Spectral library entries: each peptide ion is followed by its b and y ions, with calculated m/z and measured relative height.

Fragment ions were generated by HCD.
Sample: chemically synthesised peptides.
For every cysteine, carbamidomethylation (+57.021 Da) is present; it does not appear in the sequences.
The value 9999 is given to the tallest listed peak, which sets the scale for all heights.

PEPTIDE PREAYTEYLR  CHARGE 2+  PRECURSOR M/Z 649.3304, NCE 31
> 175.119/9257 <y1>
> 254.161/4592 <b2>
> 288.203/526 <y2>
> 383.204/1473 <b3>
> 424.201/1234 <b7^2>
> 451.266/5839 <y3>
> 454.241/252 <b4>
> 505.733/941 <b8^2>
> 580.309/767 <y4>
> 600.804/1933 <y9^2>
> 617.304/1305 <b5>
> 681.357/2125 <y5>
> 718.352/901 <b6>
> 844.420/2500 <y6>
> 847.394/9999 <b7>
> 915.457/3982 <y7>
> 1010.458/5761 <b8>
> 1044.500/8432 <y8>
> 1123.542/4868 <b9>

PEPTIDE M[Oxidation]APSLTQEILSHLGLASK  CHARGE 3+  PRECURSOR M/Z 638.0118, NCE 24
> 147.113/61 <y1>
> 219.080/2658 <b2>
> 234.145/81 <y2>
> 305.182/95 <y3>
> 316.133/65 <b3>
> 363.219/49 <y7^2>
> 403.165/39 <b4>
> 406.735/56 <y8^2>
> 418.266/30 <y4>
> 463.277/76 <y9^2>
> 475.287/148 <y5>
> 516.249/58 <b5>
> 519.819/58 <y10^2>
> 584.340/50 <y11^2>
> 588.372/98 <y6>
> 648.370/123 <y12^2>
> 662.832/24 <b12^2>
> 698.893/525 <y13^2>
> 725.430/127 <y7>
> 745.355/23 <b7>
> 747.885/22 <b14^2>
> 755.435/294 <y14^2>
> 798.951/471 <y15^2>
> 804.427/26 <b15^2>
> 812.462/300 <y8>
> 847.478/9999 <y16^2>
> 874.398/58 <b8>
> 882.996/434 <y17^2>
> 925.547/257 <y9>
> 987.482/49 <b9>
> 1038.631/101 <y10>
> 1167.673/79 <y11>
> 1295.732/32 <y12>
> 1396.779/21 <y13>

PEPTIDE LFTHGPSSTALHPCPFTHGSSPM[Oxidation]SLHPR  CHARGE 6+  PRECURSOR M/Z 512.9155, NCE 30
> 175.119/2678 <y1>
> 205.119/1321 <y3^2>
> 250.137/378 <b4^2>
> 261.160/767 <b2>
> 272.172/9340 <y2>
> 305.177/370 <y5^2>
> 407.865/3059 <y11^3>
> 409.231/9999 <y3>
> 427.221/5493 <y7^2>
> 441.547/468 <y12^3>
> 470.737/1528 <y8^2>
> 522.315/2027 <y4>
> 522.921/1564 <y14^3>
> 542.764/2296 <y10^2>
> 576.264/655 <y15^3>
> 608.615/4924 <y16^3>
> 609.347/3515 <y5>
> 611.293/2954 <y11^2>
> 654.302/2790 <y17^3>
> 661.817/691 <y12^2>
> 735.351/782 <y13^2>
> 749.358/612 <y20^3>
> 778.369/768 <y21^3>
> 783.878/5561 <y14^2>
> 807.379/3828 <y22^3>
> 853.435/2641 <y7>
> 912.419/4052 <y16^2>
> 999.489/2561 <b10>
> 1084.520/1423 <y10>

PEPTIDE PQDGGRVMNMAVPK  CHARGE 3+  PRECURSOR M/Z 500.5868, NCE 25
> 147.113/1113 <y1>
> 226.119/2690 <b2>
> 244.166/9882 <y2>
> 306.148/201 <b6^2>
> 341.146/771 <b3>
> 343.234/153 <y3>
> 478.224/936 <b9^2>
> 543.745/2163 <b10^2>
> 579.263/6869 <b11^2>
> 611.290/669 <b6>
> 628.797/3713 <b12^2>
> 637.821/9999 <y12^2>
> 701.850/6991 <y13^2>
> 710.358/189 <b7>
> 1157.519/998 <b11>

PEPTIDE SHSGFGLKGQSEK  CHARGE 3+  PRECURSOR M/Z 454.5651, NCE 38
> 147.113/3537 <y1>
> 225.098/9999 <b2>
> 276.155/721 <y2>
> 312.130/1359 <b3>
> 338.685/782 <y6^2>
> 363.187/2436 <y3>
> 369.152/492 <b4>
> 423.738/479 <y8^2>
> 491.246/541 <y4>
> 497.272/659 <y9^2>
> 500.254/194 <b10^2>
> 516.220/539 <b5>
> 525.783/621 <y10^2>
> 548.267/6767 <y5>
> 569.299/1715 <y11^2>
> 573.242/2281 <b6>
> 676.362/3122 <y6>
> 686.326/857 <b7>
> 789.446/442 <y7>
> 846.468/1255 <y8>
> 993.536/258 <y9>

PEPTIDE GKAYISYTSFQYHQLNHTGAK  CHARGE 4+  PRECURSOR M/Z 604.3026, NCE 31
> 147.113/1034 <y1>
> 186.124/2988 <b2>
> 257.161/1099 <b3>
> 275.171/1155 <y3>
> 310.674/500 <b6^2>
> 376.219/1374 <y4>
> 420.224/2927 <b4>
> 442.729/587 <b8^2>
> 481.909/975 <y12^3>
> 503.265/1605 <y9^2>
> 510.920/875 <y13^3>
> 513.278/1311 <y5>
> 533.308/2376 <b5>
> 544.602/986 <y14^3>
> 584.797/3879 <y10^2>
> 620.340/4184 <b6>
> 627.321/1308 <y6>
> 648.826/2041 <y11^2>
> 705.340/448 <b12^2>
> 714.013/498 <b18^3>
> 722.360/5405 <y12^2>
> 740.405/1238 <y7>
> 765.876/9999 <y13^2>
> 783.404/2262 <b7>
> 816.400/9589 <y14^2>
> 868.464/1323 <y8>
> 897.932/2114 <y15^2>
> 941.448/2049 <y16^2>
> 1005.522/1155 <y9>
> 1168.586/522 <y10>

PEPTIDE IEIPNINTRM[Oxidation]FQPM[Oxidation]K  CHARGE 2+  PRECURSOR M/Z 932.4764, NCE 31
> 147.113/517 <y1>
> 243.134/9999 <b2>
> 294.148/596 <y2>
> 356.218/1092 <b3>
> 391.201/8437 <y3>
> 567.314/478 <b5>
> 706.345/329 <y11^2>
> 737.380/272 <b12^2>
> 754.871/9296 <y12^2>
> 811.413/2842 <y13^2>
> 875.934/300 <y14^2>
> 969.464/301 <y7>
> 1051.589/376 <b9>
> 1070.512/369 <y8>
> 1184.555/583 <y9>
> 1297.639/306 <y10>
> 1345.693/430 <b11>
> 1473.752/3752 <b12>
> 1508.735/2051 <y12>

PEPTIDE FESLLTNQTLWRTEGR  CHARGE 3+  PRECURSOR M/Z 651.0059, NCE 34
> 175.119/644 <y1>
> 181.095/21 <y3^2>
> 232.140/1942 <y2>
> 277.118/3437 <b2>
> 309.670/45 <y5^2>
> 361.183/174 <y3>
> 364.150/1488 <b3>
> 402.709/147 <y6^2>
> 462.231/491 <y4>
> 477.234/103 <b4>
> 509.775/289 <y8^2>
> 573.804/413 <y9^2>
> 590.318/55 <b5>
> 618.332/106 <y5>
> 630.826/1479 <y10^2>
> 681.350/5981 <y11^2>
> 737.892/5888 <y12^2>
> 794.434/2074 <y13^2>
> 804.411/83 <y6>
> 805.409/84 <b7>
> 837.950/9999 <y14^2>
> 902.471/1506 <y15^2>
> 917.495/80 <y7>
> 1018.543/120 <y8>

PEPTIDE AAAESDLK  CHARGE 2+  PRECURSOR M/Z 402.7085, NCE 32
> 143.081/6542 <b2>
> 147.113/3166 <y1>
> 214.119/637 <b3>
> 260.197/6562 <y2>
> 375.224/1050 <y3>
> 462.256/4357 <y4>
> 591.298/3759 <y5>
> 662.336/9999 <y6>
> 733.373/2452 <y7>

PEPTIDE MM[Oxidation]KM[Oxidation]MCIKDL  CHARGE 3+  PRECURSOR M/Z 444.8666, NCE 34
> 132.102/9999 <y1>
> 247.129/4074 <y2>
> 279.083/2417 <b2>
> 375.224/7280 <y3>
> 407.178/1236 <b3>
> 488.308/2010 <y4>
> 527.758/2389 <y8^2>
> 554.214/481 <b4>
> 601.276/1797 <y9^2>
> 648.339/2500 <y5>
> 926.414/1950 <y7>
> 958.369/469 <b7>

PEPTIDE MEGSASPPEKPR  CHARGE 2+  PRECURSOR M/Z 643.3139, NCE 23
> 261.090/1753 <b2>
> 272.172/1022 <y2>
> 318.112/648 <b3>
> 362.211/702 <y6^2>
> 400.267/1065 <y3>
> 405.144/804 <b4>
> 405.727/368 <y7^2>
> 441.246/299 <y8^2>
> 476.181/1163 <b5>
> 484.762/707 <y9^2>
> 513.272/5458 <y10^2>
> 563.213/2051 <b6>
> 577.794/1457 <y11^2>
> 626.362/390 <y5>
> 723.415/9999 <y6>
> 810.447/4404 <y7>
> 881.484/1446 <y8>
> 886.361/539 <b9>
> 1025.537/2558 <y10>
> 1154.580/472 <y11>

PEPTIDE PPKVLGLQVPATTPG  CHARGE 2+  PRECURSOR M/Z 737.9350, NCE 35
> 173.092/9999 <y2>
> 195.113/120 <b2>
> 274.140/1299 <y3>
> 323.208/1272 <b3>
> 417.266/417 <b8^2>
> 422.276/654 <b4>
> 466.800/273 <b9^2>
> 515.326/141 <b10^2>
> 535.360/822 <b5>
> 543.277/340 <y6>
> 550.845/52 <b11^2>
> 592.382/398 <b6>
> 705.466/1155 <b7>
> 833.524/2629 <b8>
> 932.593/4106 <b9>
> 1029.646/119 <b10>
> 1100.683/444 <b11>
> 1201.730/207 <b12>
> 1302.778/304 <b13>

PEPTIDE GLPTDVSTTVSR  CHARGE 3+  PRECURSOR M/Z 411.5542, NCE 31
> 171.113/7934 <b2>
> 175.119/9999 <y1>
> 262.151/5126 <y2>
> 361.219/1283 <y3>
> 462.267/831 <y4>
> 531.775/521 <y10^2>
> 563.315/834 <y5>
> 588.317/4060 <y11^2>
> 650.347/1842 <y6>
> 749.415/906 <y7>
> 864.442/1202 <y8>
> 965.490/1456 <y9>